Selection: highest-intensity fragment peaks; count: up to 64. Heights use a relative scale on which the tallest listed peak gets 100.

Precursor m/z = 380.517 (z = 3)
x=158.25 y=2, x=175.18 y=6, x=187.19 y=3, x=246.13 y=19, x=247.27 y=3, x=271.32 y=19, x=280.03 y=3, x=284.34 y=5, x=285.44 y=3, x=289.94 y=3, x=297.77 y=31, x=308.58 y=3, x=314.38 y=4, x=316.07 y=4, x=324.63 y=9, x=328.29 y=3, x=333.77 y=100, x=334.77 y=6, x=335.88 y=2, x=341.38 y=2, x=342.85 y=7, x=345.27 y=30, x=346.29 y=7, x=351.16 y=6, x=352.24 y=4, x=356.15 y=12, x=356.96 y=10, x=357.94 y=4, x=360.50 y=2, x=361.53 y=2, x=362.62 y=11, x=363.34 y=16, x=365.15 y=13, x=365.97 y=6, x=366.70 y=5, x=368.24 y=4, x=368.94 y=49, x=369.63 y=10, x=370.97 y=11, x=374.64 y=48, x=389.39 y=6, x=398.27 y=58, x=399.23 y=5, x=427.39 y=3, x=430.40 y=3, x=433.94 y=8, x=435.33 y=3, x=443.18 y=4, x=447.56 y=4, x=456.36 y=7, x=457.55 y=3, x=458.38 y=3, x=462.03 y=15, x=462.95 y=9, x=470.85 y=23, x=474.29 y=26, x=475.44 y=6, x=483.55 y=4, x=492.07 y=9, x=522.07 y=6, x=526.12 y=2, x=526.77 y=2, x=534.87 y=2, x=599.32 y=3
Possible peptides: {"AQSILDEVAR plus a calcium ion in place of two protons (+37.947 Da), site not determined": 0.90}
From protein: Mitochondrial SSU ribosomal protein (Tb11.02.0130, Q386Q7); Protein's organism: Trypanosoma brucei; Measured neutral mass: 1138.529 Da
Peak annotations:
175.18 → y1
246.13 → y2
345.27 → y3
474.29 → y4
370.97 → y6²⁺
470.85 → y8²⁺
333.77 → b6²⁺
398.27 → b7²⁺
324.63 → b6-H2O²⁺
374.64 → precursor-H2O³⁺
475.44 → y4 M+1

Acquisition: Species of origin: Trypanosoma brucei brucei TREU927. The sample: strain: TREU927; material: affinity-purified mitoribosomal small subunit assembly intermediate. The digestion used trypsin. The measurements were made on LTQ Orbitrap Elite. The fragment scans are low resolution (about ±0.5 m/z).